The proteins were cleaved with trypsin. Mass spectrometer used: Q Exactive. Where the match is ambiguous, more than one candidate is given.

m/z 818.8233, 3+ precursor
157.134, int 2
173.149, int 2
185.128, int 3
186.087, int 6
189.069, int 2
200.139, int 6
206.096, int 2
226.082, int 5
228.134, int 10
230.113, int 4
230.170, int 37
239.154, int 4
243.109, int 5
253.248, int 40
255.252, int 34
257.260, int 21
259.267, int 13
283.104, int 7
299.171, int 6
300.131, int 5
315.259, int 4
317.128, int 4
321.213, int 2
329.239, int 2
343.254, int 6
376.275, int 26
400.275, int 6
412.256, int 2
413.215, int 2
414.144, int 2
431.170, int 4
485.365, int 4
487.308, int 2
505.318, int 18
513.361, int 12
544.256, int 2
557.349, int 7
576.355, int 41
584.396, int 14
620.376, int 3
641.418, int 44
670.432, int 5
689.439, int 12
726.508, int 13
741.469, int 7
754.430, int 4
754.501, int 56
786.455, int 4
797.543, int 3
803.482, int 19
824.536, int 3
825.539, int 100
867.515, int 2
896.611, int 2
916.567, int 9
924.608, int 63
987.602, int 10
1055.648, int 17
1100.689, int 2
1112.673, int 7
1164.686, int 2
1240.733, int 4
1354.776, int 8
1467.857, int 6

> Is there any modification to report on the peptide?
Yep: a TMT 6/10/11-plex tag on the N-terminus and a TMT 6/10/11-plex tag on K20.

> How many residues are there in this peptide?
20 residues long.

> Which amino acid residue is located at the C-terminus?
K, that is, lysine.

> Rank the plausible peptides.
(+229.16)-IGLAGLAVMGQNLALNIAEK(+229.16)
Chance of being right: 0.99

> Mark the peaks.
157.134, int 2 int LA-CO
173.149, int 2 n/a
185.128, int 3 int LA
186.087, int 6 int GQ
189.069, int 2 int MG
200.139, int 6 int NL-CO
206.096, int 2 n/a
226.082, int 5 n/a
228.134, int 10 int NL
230.113, int 4 n/a
230.170, int 37 whole tag
239.154, int 4 n/a
243.109, int 5 int QN
253.248, int 40 n/a
255.252, int 34 n/a
257.260, int 21 n/a
259.267, int 13 n/a
283.104, int 7 n/a
299.171, int 6 int NLA
300.131, int 5 int GQN
315.259, int 4 a1
317.128, int 4 int MGQ
321.213, int 2 n/a
329.239, int 2 n/a
343.254, int 6 b1
376.275, int 26 y1
400.275, int 6 b2
412.256, int 2 int NLAL
413.215, int 2 int GQNL
414.144, int 2 n/a
431.170, int 4 int MGQN
485.365, int 4 a3
487.308, int 2 y2-H2O
505.318, int 18 y2
513.361, int 12 b3
544.256, int 2 n/a
557.349, int 7 n/a
576.355, int 41 y3
584.396, int 14 b4
620.376, int 3 n/a
641.418, int 44 b5
670.432, int 5 n/a
689.439, int 12 y4
726.508, int 13 a6
741.469, int 7 n/a
754.430, int 4 n/a
754.501, int 56 b6
786.455, int 4 y5-NH3
797.543, int 3 a7
803.482, int 19 y5
824.536, int 3 n/a
825.539, int 100 b7
867.515, int 2 n/a
896.611, int 2 a8
916.567, int 9 y6
924.608, int 63 b8
987.602, int 10 y7
1055.648, int 17 b9
1100.689, int 2 y8
1112.673, int 7 b10
1164.686, int 2 n/a
1240.733, int 4 b11
1354.776, int 8 b12
1467.857, int 6 b13

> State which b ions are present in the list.
b1, b2, b3, b4, b5, b6, b7, b8, b9, b10, b11, b12 and b13.

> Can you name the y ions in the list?
y1, y2, y3, y4, y5, y6, y7 and y8.